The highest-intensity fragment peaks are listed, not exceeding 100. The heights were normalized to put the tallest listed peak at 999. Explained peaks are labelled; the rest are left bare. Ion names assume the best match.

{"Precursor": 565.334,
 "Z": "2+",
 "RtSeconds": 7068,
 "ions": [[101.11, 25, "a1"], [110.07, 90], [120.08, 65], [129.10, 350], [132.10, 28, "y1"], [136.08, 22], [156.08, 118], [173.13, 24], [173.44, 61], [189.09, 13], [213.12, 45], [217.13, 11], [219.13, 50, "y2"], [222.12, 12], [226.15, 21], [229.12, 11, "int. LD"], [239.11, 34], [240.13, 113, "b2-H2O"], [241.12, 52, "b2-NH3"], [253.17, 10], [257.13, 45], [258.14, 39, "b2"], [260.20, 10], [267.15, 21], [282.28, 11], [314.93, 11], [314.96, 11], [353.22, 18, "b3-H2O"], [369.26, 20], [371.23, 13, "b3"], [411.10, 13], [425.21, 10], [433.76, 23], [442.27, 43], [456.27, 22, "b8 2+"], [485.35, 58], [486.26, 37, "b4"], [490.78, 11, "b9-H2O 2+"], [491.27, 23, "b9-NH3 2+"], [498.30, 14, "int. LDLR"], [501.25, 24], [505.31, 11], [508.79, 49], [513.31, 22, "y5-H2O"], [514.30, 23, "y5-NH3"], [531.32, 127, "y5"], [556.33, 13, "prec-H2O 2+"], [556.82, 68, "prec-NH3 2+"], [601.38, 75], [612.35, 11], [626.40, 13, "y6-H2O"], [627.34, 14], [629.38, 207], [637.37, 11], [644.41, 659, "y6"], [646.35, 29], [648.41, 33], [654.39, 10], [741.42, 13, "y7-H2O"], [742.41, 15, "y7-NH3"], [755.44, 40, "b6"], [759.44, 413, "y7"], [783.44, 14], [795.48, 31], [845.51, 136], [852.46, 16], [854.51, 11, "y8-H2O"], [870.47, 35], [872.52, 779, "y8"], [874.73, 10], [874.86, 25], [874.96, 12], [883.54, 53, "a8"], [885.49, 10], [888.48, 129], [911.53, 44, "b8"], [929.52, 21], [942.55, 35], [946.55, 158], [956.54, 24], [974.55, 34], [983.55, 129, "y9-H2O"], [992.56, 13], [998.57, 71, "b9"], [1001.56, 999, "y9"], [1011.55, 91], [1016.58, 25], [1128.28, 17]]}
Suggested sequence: KELDLRGVSI
Estimated confidence: 0.99
Mods: none
Cleavages seen: 8 of 9
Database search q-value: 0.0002
Protein match: BTB/POZ domain-containing protein KCTD3 (KCTD3, Q9Y597)
Measured neutral mass: 1128.653 Da
Order not fixed by the main ion series: G7-V8

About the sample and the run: Derived from Homo sapiens. The experiment did not involve protease digestion of the sample. Instrument | Orbitrap Fusion.